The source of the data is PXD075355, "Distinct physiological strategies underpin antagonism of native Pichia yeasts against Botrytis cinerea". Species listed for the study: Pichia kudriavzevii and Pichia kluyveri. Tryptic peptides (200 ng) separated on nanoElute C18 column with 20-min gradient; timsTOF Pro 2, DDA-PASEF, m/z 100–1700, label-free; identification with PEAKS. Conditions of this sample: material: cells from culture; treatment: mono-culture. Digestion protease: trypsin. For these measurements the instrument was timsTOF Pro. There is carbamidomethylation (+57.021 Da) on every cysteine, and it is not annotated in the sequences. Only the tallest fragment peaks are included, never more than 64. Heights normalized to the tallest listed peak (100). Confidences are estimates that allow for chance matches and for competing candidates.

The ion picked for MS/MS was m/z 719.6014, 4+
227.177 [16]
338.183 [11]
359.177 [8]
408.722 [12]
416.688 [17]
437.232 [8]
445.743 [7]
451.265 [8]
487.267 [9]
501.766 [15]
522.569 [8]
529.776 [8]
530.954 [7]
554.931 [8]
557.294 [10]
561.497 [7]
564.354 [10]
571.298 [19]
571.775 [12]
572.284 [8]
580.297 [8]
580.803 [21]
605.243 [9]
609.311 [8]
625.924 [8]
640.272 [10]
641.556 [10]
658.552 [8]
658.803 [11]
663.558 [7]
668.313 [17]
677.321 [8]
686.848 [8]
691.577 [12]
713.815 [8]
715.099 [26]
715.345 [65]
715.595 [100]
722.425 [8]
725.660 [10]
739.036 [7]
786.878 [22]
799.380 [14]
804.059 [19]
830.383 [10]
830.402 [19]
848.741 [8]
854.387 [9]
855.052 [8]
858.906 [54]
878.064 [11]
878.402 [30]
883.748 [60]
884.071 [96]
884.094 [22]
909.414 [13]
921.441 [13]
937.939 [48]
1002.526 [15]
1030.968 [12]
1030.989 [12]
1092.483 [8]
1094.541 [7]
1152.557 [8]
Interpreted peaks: 227.177 [b2], 338.183 [internal-ISH], 408.722 [b7²⁺], 437.232 [b8²⁺], 451.265 [b4], 529.776 [b10²⁺], 564.354 [b5], 571.298 [b11-H2O²⁺], 571.775 [b11-NH3²⁺], 580.297 [b11²⁺], 668.313 [y18³⁺], 677.321 [y11-NH3²⁺], 686.848 [b14-H2O²⁺], 715.099 [precursor-H2O⁴⁺], 715.345 [precursor-NH3⁴⁺], 715.595 [precursor-NH3⁴⁺+i], 725.660 [y20³⁺], 786.878 [y13²⁺], 804.059 [b22³⁺], 830.383 [y14²⁺], 858.906 [y15²⁺], 883.748 [y24³⁺], 909.414 [y16²⁺], 921.441 [y25³⁺], 937.939 [y17²⁺], 1094.541 [y9]
Interpretation: LISHLHDGQGTGSSDYIPRPYDSTMK, 0.99
Elemental formula: C124H191N35O42S
Calculated monoisotopic mass: 2874.3607 Da
Backbone bonds with an ion: 14 of 25
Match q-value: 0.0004
Neutral mass: 2874.376 Da